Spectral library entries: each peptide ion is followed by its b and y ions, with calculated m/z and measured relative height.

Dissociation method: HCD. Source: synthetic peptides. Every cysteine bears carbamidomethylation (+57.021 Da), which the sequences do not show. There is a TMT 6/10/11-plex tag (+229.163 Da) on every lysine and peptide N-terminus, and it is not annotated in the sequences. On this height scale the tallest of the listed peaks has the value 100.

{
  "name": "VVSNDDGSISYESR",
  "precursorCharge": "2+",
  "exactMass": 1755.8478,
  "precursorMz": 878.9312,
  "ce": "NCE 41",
  "peaks": [[329.24, 100.0, "b1"], [262.15, 75.0, "y2"], [898.43, 74.0, "y8"], [175.12, 46.0, "y1"], [428.31, 44.0, "b2"], [1013.45, 23.0, "y9"], [1003.49, 21.0, "b8"], [744.41, 18.0, "b5"], [859.44, 18.0, "b6"], [515.34, 15.0, "b3"], [641.29, 12.0, "y5"], [916.46, 12.0, "b7"], [629.38, 9.0, "b4"], [554.26, 8.0, "y4"], [1329.56, 8.0, "y12"], [391.19, 7.0, "y3"], [1428.62, 7.0, "y13"], [754.37, 6.0, "y6"], [841.41, 5.0, "y7"], [1128.48, 3.0, "y10"], [1203.61, 3.0, "b10"], [1242.52, 3.0, "y11"], [1582.74, 3.0, "b13"], [1116.57, 2.0, "b9"]]
}

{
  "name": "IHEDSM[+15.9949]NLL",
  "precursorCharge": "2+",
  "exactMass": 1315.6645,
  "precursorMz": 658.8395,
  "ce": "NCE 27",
  "peaks": [[536.75, 100.0, "b7^2"], [593.30, 53.0, "y5"], [479.73, 16.0, "b6^2"], [724.38, 4.0, "b4"], [406.21, 3.0, "b5^2"], [958.45, 3.0, "b6"], [245.19, 2.0, "y2"], [480.31, 2.0, "b2"], [609.36, 2.0, "b3"], [811.41, 2.0, "b5"], [1072.49, 2.0, "b7"], [343.25, 1.0, "b1"], [359.23, 1.0, "y3"]]
}

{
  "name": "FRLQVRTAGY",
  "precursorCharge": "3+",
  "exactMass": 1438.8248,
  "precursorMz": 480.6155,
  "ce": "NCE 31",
  "peaks": [[182.08, 100.0, "y1"], [239.10, 65.9, "y2"], [666.36, 43.9, "y6"], [267.17, 31.7, "b2^2"], [567.29, 26.8, "y5"], [794.42, 24.4, "y7"], [907.50, 24.4, "y8"], [377.24, 14.6, "b1"], [387.74, 12.2, "b4^2"], [437.28, 7.3, "b5^2"], [629.88, 7.3, "b9^2"], [515.33, 4.9, "b6^2"]]
}

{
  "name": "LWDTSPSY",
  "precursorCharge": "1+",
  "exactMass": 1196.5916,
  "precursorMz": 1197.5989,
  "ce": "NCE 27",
  "peaks": [[832.44, 100.0, "b5"], [644.36, 43.0, "b3"], [745.41, 32.0, "b4"], [529.33, 18.0, "b2"], [1016.53, 16.0, "b7"], [343.25, 14.0, "b1"], [366.17, 7.0, "y3"], [855.35, 5.0, "y7"], [929.49, 4.0, "b6"]]
}

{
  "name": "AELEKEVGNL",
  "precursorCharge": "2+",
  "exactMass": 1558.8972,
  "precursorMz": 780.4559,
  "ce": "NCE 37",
  "peaks": [[579.84, 100.0, "b6^2"], [430.25, 44.0, "b2"], [629.38, 44.0, "b7^2"], [714.91, 41.0, "b9^2"], [672.38, 32.0, "b4"], [301.21, 31.0, "b1"], [657.89, 31.0, "b8^2"], [565.83, 28.0, "y8^2"], [515.32, 21.0, "b5^2"], [543.33, 19.0, "b3"], [888.54, 13.0, "y6"], [1130.66, 9.0, "y8"], [1259.70, 9.0, "y9"], [1017.58, 8.0, "y7"], [1029.63, 4.0, "b5"], [246.14, 2.0, "y2"]]
}

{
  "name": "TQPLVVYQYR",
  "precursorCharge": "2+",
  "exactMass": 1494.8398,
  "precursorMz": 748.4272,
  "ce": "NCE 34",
  "peaks": [[1037.58, 100.0, "y8"], [459.28, 83.0, "b2"], [331.22, 76.0, "b1"], [175.12, 71.0, "y1"], [768.48, 53.0, "b5"], [867.55, 41.0, "b6"], [1165.64, 36.0, "y9"], [669.41, 35.0, "b4"], [728.37, 21.0, "y5"], [1030.61, 21.0, "b7"], [1158.67, 15.0, "b8"], [827.44, 12.0, "y6"], [629.30, 9.0, "y4"], [338.18, 8.0, "y2"]]
}